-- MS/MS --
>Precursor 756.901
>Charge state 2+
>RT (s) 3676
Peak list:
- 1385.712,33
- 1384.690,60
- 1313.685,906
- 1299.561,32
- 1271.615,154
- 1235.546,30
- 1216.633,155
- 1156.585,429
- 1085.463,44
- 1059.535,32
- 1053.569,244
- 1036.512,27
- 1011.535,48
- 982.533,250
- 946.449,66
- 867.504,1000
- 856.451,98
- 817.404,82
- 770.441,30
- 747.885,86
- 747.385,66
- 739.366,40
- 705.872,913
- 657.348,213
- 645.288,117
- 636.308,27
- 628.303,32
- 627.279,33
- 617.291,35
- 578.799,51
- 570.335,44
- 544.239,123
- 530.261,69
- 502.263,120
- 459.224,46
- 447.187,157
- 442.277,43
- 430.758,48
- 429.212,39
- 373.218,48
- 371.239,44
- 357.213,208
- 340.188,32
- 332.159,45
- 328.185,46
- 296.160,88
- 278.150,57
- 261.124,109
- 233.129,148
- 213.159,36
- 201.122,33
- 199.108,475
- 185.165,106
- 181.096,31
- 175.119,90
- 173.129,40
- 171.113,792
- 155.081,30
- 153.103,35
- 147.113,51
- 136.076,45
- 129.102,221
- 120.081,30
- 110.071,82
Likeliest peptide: KLDPLESLDEPTR
ID confidence: almost certain, 99%
Modifications: none
Chemical formula: C65H109N17O24
Share of listed intensity explained: 18%
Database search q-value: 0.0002
Precursor neutral mass: 1511.787 Da
Fragment assignments:
1156.585,y10
357.213,b3
1271.615,y11
502.263,y4
175.119,y1
747.885,p-H2O 2+
817.404,y7
530.261,y9 2+
946.449,y8
1384.690,y12
578.799,y10 2+
1011.535,b9
373.218,y3
617.291,y5
340.188,b3-NH3
1059.535,y9
636.308,y11 2+
Probable second peptide in the scan: TPPYADPSLQAPVR [z=2] - b2 199.108, b3 296.160, y3 371.239, y4 442.277, b4 459.224, y5 570.335, b6 645.288, y8 867.504, y9 982.533, y10 1053.569, y11 1216.633, y12 1313.685

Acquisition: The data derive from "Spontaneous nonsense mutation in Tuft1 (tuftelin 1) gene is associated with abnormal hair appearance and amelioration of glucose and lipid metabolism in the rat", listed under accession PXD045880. The sample analysed here came from Rattus norvegicus. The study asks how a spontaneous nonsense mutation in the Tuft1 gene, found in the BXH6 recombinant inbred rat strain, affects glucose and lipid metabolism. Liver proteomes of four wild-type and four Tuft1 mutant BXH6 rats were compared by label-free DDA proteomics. Sample conditions: strain: BXH6 recombinant inbred; material: liver; genotype: wild type. The proteins underwent trypsin digestion. Which instrument and fragmentation? Orbitrap Exploris 480 and HCD.